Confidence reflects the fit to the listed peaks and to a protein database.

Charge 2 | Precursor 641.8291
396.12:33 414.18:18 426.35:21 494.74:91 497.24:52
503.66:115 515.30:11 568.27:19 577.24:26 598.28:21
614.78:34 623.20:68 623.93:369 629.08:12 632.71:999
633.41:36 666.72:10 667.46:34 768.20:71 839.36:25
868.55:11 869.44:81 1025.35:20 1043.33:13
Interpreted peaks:
- 426.35: y3+ +WSK(+6.02)
- 667.46: y6+ +GLA
- 869.44: y8+ +TT
- 503.66: y9++ +H
- 577.24: y10++ +F
- 414.18: b3+ +EFH
- 515.30: b4+ +T
- 494.74: y9-H2O++
- 396.12: b3-H2O+
- 598.28: b5-H2O+
- 839.36: b8-H2O+
- 1025.35: b9-H2O+
- 632.71: parent-H2O++
Best hit: EFHTTGLAWSK(+6.02)
Match probability: 0.99
Modifications: a heavy SILAC label on K11
Chemical formula: C53[13C]6H85N15O17
Share of listed intensity explained: 68%
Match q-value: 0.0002
Source protein: Adenylyl cyclase-associated protein 1 (Cap1, P40124)
Position in protein: 198-208
Species: Mus musculus
Order not shown by the fragments: G6-A8, W9-K11

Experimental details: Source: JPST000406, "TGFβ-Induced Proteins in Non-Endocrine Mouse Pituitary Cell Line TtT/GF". The sample was obtained from Mus musculus. The protein sample was treated with trypsin for digestion. Tandem mass spectra were obtained on LTQ Orbitrap. Fragment tolerance: 0.5 m/z.